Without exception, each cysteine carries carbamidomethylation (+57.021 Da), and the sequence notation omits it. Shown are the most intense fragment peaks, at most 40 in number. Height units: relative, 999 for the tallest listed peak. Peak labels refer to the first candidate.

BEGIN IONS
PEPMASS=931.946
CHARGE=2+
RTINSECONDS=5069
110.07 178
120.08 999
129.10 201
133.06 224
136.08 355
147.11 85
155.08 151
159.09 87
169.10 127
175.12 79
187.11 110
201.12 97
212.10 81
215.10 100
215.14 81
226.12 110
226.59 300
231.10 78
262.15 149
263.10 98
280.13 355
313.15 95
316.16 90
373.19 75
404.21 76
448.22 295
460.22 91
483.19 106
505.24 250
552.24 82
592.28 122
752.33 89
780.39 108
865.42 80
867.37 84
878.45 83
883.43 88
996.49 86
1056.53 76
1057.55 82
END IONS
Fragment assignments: 120.08 (imm. F), 133.06 (y1), 136.08 (imm. Y), 155.08 (internal-GP), 169.10 (internal-PA), 187.11 (internal-DV-CO), 201.12 (internal-LS), 215.10 (internal-DV), 226.12 (internal-GPA), 263.10 (y2-NH3), 280.13 (y2), 313.15 (internal-SGPA), 316.16 (internal-PAF), 373.19 (internal-GPAF), 448.22 (y4), 483.19 (internal-YGFD), 505.24 (y5), 592.28 (y6), 752.33 (b7-H2O), 865.42 (b8-H2O), 883.43 (b8), 996.49 (b9)
Assignment: TSYGFDVLLSSTSGPAFN [high]
Modifications: none
Chemical formula: C84H123N19O29
Bonds covered: 7 of 17
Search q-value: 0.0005
Peptide ends: one end was not made by the enzyme

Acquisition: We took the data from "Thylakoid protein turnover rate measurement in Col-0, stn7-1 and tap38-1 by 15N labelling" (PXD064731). This one is from Arabidopsis thaliana. Sample details: strain: Col-0; genotype: wild type; treatment: 15N metabolic labelling. The proteins had been digested by trypsin. The measurements used Orbitrap Exploris 240 as the mass spectrometer and HCD for fragmentation.